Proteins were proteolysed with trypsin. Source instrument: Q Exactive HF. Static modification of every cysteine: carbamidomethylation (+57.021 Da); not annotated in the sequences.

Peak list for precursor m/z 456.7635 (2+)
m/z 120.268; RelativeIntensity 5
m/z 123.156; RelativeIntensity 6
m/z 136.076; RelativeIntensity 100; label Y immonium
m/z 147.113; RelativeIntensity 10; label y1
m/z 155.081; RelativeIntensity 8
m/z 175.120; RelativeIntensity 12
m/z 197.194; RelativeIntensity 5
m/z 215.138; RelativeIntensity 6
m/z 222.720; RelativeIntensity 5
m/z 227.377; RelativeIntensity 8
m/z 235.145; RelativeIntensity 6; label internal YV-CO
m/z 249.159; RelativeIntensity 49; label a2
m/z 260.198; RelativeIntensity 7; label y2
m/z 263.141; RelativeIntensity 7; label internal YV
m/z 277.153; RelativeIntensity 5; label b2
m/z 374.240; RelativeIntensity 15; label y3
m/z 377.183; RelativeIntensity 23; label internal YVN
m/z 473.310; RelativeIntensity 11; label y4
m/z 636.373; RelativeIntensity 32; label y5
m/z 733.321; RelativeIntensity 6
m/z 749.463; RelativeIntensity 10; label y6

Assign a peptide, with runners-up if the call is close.
YIYVNLK
Posterior probability: 0.99
Also possible: -

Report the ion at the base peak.
The signal at m/z 136.076 corresponds to Y immonium, namely the immonium ion of tyrosine.

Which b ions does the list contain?
b2.

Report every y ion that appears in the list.
y1, y2, y3, y4, y5 and y6.

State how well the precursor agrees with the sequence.
m/z calculated: 456.7631. Resulting error: +0.9 ppm.